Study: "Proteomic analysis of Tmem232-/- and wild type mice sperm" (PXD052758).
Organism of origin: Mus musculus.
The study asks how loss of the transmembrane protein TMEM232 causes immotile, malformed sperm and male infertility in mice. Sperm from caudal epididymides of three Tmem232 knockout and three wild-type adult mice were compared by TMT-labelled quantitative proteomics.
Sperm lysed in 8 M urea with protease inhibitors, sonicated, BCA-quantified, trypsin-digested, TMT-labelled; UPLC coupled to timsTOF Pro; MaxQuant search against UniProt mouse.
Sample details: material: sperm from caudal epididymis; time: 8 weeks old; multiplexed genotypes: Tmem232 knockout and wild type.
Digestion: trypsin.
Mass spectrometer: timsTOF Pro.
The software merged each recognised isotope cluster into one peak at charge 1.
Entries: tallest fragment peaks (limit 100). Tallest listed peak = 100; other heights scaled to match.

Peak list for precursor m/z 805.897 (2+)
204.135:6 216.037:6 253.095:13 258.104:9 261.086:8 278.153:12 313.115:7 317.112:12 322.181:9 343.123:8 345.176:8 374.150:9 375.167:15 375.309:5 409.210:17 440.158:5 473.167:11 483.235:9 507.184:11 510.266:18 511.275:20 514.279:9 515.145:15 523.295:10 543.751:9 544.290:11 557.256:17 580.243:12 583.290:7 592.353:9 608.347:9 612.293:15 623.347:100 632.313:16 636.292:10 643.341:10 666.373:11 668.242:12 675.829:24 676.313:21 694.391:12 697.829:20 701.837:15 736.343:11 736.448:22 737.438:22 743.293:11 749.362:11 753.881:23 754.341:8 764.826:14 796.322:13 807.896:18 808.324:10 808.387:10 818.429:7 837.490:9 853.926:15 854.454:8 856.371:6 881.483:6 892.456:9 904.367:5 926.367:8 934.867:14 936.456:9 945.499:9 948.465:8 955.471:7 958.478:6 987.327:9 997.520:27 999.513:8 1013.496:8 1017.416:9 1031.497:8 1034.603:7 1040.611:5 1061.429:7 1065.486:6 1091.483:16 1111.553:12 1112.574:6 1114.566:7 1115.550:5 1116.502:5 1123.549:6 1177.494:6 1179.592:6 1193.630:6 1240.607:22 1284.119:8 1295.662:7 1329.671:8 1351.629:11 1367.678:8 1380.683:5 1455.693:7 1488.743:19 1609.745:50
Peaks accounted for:
- y2 +FR, 322.181
- y4 +TS, 510.266
- y5 +L, 623.347
- y6 +L, 736.448
- y7 +T, 837.490
- y8 +C[Carbamidomethyl], 997.520
- y9 +N, 1111.553
- y10 +E, 1240.607
- y12^2 +EQ, 749.362
- y10-NH3^2, 612.293
- y11-NH3, 1351.629
- y11-H2O^2, 675.829
- y11-NH3^2, 676.313
Assignment: LEQENC[Carbamidomethyl]TLLTSFR - 99%
Modified residues: carbamidomethylation on C6
Formula: C68H111N19O24S
Monoisotopic mass: 1609.7770 Da
Intensity explained: 25%
Bond coverage: 9 of 12
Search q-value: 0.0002
Protein: WD repeat and FYVE domain-containing protein 2 (Wdfy2, Q8BUB4)
Position in protein: 184-196
Observed mass: 1609.779 Da
Order not shown by the fragments: E2-Q3, T10-S11, F12-R13